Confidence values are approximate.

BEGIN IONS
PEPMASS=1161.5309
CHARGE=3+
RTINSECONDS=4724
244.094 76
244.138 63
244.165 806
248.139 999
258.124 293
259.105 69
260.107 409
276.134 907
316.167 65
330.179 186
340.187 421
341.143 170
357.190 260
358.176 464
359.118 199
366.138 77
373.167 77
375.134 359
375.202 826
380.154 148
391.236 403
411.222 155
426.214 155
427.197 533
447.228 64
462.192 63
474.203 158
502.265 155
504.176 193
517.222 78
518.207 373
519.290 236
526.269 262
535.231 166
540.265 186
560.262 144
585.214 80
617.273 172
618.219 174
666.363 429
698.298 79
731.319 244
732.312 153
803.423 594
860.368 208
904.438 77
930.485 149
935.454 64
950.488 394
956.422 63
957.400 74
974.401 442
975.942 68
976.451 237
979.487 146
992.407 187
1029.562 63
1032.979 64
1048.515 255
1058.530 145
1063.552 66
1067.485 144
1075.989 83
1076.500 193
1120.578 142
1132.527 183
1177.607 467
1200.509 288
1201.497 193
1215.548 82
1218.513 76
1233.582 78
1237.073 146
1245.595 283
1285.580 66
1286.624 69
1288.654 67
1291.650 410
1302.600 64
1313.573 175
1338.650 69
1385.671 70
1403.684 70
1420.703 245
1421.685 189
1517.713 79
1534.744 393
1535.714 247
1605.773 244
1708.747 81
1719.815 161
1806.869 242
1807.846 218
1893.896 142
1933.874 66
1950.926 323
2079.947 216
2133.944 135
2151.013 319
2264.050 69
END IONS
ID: QFVC[+57.0215]VDENPEIAEGSSNANEDGGLFHFQFPK
Probability correct: 0.99
Other candidates: none
Mods: carbamidomethylation on C4
Calculated monoisotopic mass: 3481.5521 Da
Share of listed intensity explained: 67%
Bond coverage: 19 of 30
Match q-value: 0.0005
Source protein: Uncharacterized protein (DPMN_066041, A0A9D4BUP2)
Position in protein: 180-210
Organism: Dreissena polymorpha
Neutral mass: 3481.571 Da
Fragment assignments:
244.094,int. EN
244.165,y_2
248.139,a_2
258.124,b_2-H2O
259.105,b_2-NH3
260.107,int. VC[+57.0215]
276.134,b_2
340.187,int. PEI
341.143,int. ENP
357.190,b_3-H2O
358.176,b_3-NH3
359.118,int. DEN
375.134,int. C[+57.0215]VD
375.202,b_3
391.236,y_3
411.222,int. PEIA
474.203,int. VC[+57.0215]VD
502.265,y_4-NH3
504.176,int. C[+57.0215]VDE
517.222,b_4-H2O
518.207,b_4-NH3
519.290,y_4
535.231,b_4
540.265,int. PEIAE
560.262,int. FHFQ
617.273,b_5-NH3
666.363,y_5
731.319,b_6-H2O
732.312,b_6-NH3
803.423,y_6
860.368,b_7-H2O
904.438,y_16^2
950.488,y_7
974.401,b_8-H2O
976.451,y_18^2
992.407,b_8
1063.552,y_8
1067.485,y_20-H2O^2
1076.500,y_20^2
1120.578,y_9
1177.607,y_10
1200.509,b_10-H2O
1201.497,b_10-NH3
1218.513,b_10
1237.073,y_23-H2O^2
1313.573,b_11-H2O
1403.684,y_12-H2O
1421.685,y_12
1517.713,y_13-H2O
1535.714,y_13
1807.846,y_16
1933.874,y_18-H2O
2133.944,y_20-H2O

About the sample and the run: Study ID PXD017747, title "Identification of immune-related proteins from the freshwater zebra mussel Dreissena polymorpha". The sample analysed here came from Dreissena polymorpha. Enzymatic digestion was performed using trypsin. Acquisition was done on Q Exactive HF.